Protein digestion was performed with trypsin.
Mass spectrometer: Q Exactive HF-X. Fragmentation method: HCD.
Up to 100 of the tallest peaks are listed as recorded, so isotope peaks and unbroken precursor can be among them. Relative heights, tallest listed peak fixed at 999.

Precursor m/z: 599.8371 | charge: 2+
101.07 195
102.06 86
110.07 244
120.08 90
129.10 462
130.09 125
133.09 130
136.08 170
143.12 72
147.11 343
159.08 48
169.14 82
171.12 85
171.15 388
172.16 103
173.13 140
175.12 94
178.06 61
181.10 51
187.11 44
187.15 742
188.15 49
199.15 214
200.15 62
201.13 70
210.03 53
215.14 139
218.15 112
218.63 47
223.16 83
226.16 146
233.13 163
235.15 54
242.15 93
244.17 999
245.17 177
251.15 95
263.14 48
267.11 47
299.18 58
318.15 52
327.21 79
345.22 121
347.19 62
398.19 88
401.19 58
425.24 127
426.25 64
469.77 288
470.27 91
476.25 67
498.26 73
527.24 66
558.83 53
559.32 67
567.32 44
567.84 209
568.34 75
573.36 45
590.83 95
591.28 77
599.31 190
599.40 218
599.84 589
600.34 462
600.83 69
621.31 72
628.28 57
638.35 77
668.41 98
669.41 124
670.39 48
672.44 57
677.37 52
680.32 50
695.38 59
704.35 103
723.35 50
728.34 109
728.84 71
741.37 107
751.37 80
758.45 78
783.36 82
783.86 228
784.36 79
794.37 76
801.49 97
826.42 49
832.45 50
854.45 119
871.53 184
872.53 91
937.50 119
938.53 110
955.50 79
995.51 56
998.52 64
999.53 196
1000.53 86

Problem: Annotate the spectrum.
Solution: 147.11 y1; 244.17 y2; 345.22 y3; 672.44 y6; 801.49 y7; 469.77 y8²⁺; 398.19 b3; 527.24 b4; 628.28 b5; 741.37 b6; 854.45 b7; 955.50 b8; 129.10 y1-H2O; 130.09 y1-NH3; 226.16 y2-H2O; 327.21 y3-H2O; 677.37 b6-CH4SO; 723.35 b6-H2O; 937.50 b8-H2O; 233.13 a2; 567.84 prec-CH4SO²⁺; 590.83 prec-H2O²⁺; 599.84 prec²⁺; 102.06 E immonium; 110.07 H immonium; 245.17 y2 13C; 470.27 y8²⁺ 13C; 568.34 prec-CH4SO²⁺ 13C; 600.34 prec²⁺ 13C

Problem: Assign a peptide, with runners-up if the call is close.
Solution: M(+15.99)LHETLITPK [0.99]
Looks chimeric with: TLQSEEDYKIDEEAK [z=3] - 215.14 b2; 218.15 y2; 347.19 y3; 704.35 y6; 832.45 y7; 995.51 y8